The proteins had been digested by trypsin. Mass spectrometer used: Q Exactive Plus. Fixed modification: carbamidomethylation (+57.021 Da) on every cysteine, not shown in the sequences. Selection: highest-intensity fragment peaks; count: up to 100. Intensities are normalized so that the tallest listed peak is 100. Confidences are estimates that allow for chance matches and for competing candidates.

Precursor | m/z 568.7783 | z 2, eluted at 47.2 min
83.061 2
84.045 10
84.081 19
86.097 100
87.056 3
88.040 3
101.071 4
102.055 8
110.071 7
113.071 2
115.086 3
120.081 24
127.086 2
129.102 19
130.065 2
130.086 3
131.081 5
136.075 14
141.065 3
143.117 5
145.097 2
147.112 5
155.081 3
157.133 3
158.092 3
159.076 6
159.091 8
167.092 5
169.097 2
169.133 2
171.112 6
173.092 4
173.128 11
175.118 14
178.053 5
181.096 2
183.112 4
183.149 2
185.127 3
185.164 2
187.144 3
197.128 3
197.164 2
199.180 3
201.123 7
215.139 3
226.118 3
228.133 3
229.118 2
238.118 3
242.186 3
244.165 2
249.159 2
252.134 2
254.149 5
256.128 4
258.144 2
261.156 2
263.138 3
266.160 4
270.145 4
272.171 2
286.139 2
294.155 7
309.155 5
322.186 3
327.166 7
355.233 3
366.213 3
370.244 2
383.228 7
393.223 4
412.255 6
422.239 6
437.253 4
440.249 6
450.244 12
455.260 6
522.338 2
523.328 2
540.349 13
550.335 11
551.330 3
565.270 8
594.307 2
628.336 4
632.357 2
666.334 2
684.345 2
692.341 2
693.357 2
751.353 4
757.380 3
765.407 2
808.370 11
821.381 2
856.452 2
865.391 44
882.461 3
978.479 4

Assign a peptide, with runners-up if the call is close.
  ASIGGWDQFR (confidence 0.99)

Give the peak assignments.
  84.045 imm(Q-NH3)
  86.097 imm(L/I)
  88.040 imm(D)
  101.071 imm(Q)
  120.081 imm(F)
  131.081 a2
  141.065 b2-H2O
  143.117 internal IG-CO
  158.092 y1-NH3
  159.076 b2
  159.091 imm(W)
  171.112 internal IG
  173.128 internal SI-CO
  175.118 y1
  183.112 internal SI-H2O
  201.123 internal SI
  228.133 internal IGG
  244.165 a3
  254.149 b3-H2O
  258.144 internal SIG
  322.186 y2
  450.244 y3
  565.270 y4
  751.353 y5
  808.370 y6
  865.391 y7
  978.479 y8

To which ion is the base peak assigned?
Ion imm(L/I) is the peak at m/z 86.097: the immonium ion of leucine or isoleucine.

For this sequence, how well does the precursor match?
Error in ppm: +0.9 (calculated m/z 568.7778).